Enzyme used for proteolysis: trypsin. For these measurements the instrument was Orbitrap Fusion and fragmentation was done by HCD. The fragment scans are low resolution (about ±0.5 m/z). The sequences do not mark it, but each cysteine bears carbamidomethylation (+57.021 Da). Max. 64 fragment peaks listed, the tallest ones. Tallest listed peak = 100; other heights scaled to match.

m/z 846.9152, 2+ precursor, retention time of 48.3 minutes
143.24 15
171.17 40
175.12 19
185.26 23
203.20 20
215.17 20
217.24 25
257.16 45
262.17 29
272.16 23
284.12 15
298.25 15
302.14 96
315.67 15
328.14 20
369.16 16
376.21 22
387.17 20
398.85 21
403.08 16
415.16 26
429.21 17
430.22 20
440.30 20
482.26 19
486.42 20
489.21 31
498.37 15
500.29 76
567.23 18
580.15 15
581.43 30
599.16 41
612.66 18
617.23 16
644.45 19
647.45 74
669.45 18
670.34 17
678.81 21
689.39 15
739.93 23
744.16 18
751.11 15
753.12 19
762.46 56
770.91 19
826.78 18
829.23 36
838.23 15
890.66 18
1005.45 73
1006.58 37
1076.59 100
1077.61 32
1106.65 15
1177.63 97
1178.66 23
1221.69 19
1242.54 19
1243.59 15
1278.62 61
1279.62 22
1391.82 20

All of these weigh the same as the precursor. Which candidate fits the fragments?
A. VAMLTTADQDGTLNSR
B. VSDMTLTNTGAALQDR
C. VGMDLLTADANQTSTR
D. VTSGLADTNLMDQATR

VAMLTTADQDGTLNSR, choice A. Compare the matched b and y ions: 16 for A, 5 for B, 4 for C and 2 for D.

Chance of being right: 99%
Peak identities: 1076.59 -> y10; 1177.63 -> y11; 302.14 -> b3; 647.45 -> y6; 1005.45 -> y9; 1278.62 -> y12; 762.46 -> y7; 171.17 -> b2; 1006.58 -> y9 iso1; 1077.61 -> y10 iso1; 489.21 -> y4; 262.17 -> y2; 415.16 -> b4; 1178.66 -> y11 iso1; 1279.62 -> y12 iso1; 376.21 -> y3; 1391.82 -> y13; 387.17 -> a4; 175.12 -> y1; 617.23 -> b6; 284.12 -> b3-H2O; 838.23 -> p-H2O^2; 498.37 -> b5-H2O